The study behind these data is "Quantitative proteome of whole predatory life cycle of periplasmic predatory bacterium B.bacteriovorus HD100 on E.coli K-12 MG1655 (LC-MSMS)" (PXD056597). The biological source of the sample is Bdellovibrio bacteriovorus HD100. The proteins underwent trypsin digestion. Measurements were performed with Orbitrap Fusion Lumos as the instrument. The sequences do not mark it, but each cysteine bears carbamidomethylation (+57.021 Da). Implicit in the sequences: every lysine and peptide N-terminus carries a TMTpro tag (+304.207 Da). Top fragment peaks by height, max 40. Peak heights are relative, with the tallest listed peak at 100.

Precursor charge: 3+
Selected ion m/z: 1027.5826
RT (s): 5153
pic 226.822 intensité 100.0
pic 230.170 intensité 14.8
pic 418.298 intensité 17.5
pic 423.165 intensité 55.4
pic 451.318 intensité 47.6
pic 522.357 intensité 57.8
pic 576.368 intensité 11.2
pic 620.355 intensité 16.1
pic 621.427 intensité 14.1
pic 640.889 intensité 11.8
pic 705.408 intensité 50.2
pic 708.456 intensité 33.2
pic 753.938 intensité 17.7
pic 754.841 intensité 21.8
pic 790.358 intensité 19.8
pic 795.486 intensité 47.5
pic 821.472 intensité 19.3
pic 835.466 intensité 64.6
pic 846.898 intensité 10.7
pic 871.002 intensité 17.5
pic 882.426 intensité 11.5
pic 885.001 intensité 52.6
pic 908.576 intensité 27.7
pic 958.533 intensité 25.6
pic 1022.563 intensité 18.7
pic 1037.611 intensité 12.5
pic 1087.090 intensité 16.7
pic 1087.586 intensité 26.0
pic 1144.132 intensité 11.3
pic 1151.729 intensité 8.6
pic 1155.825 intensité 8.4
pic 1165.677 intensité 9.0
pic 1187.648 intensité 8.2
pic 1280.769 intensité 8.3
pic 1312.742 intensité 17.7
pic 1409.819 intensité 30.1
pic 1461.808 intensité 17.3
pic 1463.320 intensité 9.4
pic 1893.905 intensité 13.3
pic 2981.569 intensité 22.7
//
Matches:
1. LSDKVEEPYVFQELSSVAK (almost certain)
Modifications: only the fixed ones
Formula: C122[13C]21H229N25[15N]6O42
Calculated mass: 3079.7263 Da
Matched intensity: 64%
Bonds covered: 16 of 18
From protein: Glycosyltransferase RgtA/B/C/D-like domain-containing protein (Bd3831, Q6MGU0)
Residues: 300-318
Species: Bdellovibrio bacteriovorus
Precursor neutral mass: 3079.726 Da
Identified fragments: 418.298 -> b1 | 451.318 -> y1 | 522.357 -> y2 | 576.368 -> b5 2+ | 620.355 -> b3 | 621.427 -> y3 | 640.889 -> b6 2+ | 705.408 -> b7 2+ | 708.456 -> y4 | 753.938 -> b8 2+ | 795.486 -> y5 | 835.466 -> b9 2+ | 885.001 -> b10 2+ | 908.576 -> y6 | 958.533 -> b11 2+ | 1022.563 -> b12 2+ | 1037.611 -> y7 | 1087.090 -> b13 2+ | 1087.586 -> b13 2+ M+1 | 1151.729 -> b5 | 1165.677 -> y8 | 1280.769 -> b6 | 1312.742 -> y9 | 1409.819 -> b7